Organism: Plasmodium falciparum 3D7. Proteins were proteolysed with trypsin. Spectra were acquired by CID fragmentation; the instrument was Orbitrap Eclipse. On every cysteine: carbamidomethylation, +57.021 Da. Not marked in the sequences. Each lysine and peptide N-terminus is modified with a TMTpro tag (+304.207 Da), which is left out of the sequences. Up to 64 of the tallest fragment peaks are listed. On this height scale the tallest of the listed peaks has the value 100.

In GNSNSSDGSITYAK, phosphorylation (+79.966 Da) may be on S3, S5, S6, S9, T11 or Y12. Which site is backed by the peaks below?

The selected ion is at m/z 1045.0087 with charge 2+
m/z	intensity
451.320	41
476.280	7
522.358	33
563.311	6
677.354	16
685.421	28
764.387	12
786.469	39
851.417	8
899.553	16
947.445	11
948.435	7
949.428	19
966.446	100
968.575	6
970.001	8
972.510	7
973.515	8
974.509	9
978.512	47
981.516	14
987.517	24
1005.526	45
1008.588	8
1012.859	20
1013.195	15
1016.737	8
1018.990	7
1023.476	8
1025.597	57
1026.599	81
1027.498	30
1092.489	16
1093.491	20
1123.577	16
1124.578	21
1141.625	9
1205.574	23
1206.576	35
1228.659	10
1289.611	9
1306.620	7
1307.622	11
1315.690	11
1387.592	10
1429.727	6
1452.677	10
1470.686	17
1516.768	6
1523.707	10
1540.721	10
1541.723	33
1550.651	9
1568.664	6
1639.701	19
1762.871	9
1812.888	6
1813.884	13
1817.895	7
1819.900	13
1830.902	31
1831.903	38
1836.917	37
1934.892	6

Localized to S9: GNSNSSDGS(+79.97)ITYAK. The ions y4 at 786.469 and y5 at 899.553 fit S9 and not T11. The observation of b6 at 851.417, b7 at 966.446 and y7 at 1123.577 is consistent with S9 and inconsistent with S6. The site that agrees with y3 at 685.421, y4 at 786.469 and y5 at 899.553 is S9 and not Y12.

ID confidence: firm, 99%
Peak assignments:
966.45: b7
1025.60: y7-H3PO4
451.32: y1
786.47: y4
522.36: y2
685.42: y3
1205.57: b10-H3PO4
1124.58: y7 isotope
1093.49: b9-H3PO4 isotope
949.43: b7-NH3
1123.58: y7
899.55: y5
1092.49: b9-H3PO4
677.35: b4
764.39: b5
1307.62: y9-H2O
1540.72: b13-H3PO4
851.42: b6
1023.48: b8
948.44: b7-H2O
476.28: b2
1306.62: b11-H3PO4
968.58: y6-H3PO4
563.31: b3